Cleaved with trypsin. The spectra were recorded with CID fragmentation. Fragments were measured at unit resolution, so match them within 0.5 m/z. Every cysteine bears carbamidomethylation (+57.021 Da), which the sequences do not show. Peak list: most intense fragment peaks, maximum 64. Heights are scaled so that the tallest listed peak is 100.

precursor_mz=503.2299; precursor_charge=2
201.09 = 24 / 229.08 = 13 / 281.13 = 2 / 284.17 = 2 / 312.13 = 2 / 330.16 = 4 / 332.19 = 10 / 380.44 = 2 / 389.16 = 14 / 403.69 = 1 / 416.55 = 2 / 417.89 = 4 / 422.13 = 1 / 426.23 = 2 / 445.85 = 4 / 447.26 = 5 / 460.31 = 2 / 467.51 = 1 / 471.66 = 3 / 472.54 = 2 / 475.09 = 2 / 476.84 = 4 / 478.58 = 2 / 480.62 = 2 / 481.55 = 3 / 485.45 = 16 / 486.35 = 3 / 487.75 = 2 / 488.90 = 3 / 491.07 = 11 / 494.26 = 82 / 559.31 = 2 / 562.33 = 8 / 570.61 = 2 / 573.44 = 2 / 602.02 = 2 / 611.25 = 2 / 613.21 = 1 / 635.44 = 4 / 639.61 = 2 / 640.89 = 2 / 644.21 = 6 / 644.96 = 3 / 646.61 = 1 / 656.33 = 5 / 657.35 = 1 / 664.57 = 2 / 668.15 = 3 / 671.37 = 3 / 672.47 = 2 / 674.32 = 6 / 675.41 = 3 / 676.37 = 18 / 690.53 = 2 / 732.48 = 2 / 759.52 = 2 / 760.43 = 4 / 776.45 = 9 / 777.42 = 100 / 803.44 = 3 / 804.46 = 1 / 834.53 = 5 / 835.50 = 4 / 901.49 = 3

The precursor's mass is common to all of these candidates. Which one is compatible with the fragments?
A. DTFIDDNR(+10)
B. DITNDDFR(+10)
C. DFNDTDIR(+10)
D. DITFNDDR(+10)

Final answer: B, DITNDDFR(+10). Per candidate, the matched b and y ions number 2 for A, 11 for B, 1 for C and 7 for D.

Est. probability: 99%
Ions assigned: 201.09 a2+ | 229.08 b2+ | 330.16 b3+ | 332.19 y2+ | 389.16 y6++ | 426.23 b4-H2O+ | 445.85 y7++ | 447.26 y3+ | 494.26 p-H2O++ | 559.31 b5+ | 562.33 y4+ | 656.33 b6-H2O+ | 674.32 b6+ | 675.41 b6+ M+1 | 676.37 y5+ | 760.43 y6-NH3+ | 777.42 y6+ | 803.44 b7-H2O+ | 804.46 b7-H2O+ M+1